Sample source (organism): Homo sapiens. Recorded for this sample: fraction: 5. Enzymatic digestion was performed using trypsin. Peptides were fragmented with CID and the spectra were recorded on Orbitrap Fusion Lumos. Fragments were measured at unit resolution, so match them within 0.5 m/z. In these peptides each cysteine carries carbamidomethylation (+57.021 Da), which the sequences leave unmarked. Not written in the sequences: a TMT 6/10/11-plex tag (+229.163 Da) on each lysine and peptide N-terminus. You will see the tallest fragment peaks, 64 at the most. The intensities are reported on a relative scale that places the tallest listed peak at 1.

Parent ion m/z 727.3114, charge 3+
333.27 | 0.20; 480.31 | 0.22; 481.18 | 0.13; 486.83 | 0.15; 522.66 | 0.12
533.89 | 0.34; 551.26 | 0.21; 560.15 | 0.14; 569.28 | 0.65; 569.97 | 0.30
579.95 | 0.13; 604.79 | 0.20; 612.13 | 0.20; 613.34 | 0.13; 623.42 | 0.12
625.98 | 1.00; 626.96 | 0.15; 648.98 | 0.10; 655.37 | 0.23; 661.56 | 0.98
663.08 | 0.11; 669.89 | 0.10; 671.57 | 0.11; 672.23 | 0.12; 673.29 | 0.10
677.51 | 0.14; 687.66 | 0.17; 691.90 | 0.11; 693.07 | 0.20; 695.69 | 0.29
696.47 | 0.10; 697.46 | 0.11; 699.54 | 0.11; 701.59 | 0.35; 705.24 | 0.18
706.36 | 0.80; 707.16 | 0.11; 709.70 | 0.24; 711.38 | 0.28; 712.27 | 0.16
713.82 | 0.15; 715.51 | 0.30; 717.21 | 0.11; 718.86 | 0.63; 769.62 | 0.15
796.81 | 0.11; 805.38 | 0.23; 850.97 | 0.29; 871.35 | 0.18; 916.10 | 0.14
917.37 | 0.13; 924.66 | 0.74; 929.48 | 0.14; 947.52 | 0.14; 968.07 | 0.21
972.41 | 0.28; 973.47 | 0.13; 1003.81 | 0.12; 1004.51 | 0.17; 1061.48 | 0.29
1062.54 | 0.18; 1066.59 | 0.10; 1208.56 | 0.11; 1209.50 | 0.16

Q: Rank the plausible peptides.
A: EANEDESGFTCCAFSAR (near certain, 99%)

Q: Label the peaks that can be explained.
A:
333.27	y3
480.31	y4
551.26	y5
711.38	y6
871.35	y7
972.41	y8
486.83	y8²⁺
917.37	b6
1004.51	b7
1061.48	b8
1208.56	b9
604.79	b9²⁺
850.97	b13²⁺
924.66	b14²⁺
968.07	b15²⁺
655.37	b4-H2O or b10²⁺
712.27	y6 13C
973.47	y8 13C
1062.54	b8 13C

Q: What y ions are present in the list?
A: y3, y4, y5, y6, y7 and y8.

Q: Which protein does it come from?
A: DDB1- and CUL4-associated factor 1 (DCAF1, Q9Y4B6), residues 1088 to 1104.

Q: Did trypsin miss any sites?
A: Count: 0.

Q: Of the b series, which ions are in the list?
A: b6, b7, b8, b9, b13, b14 and b15.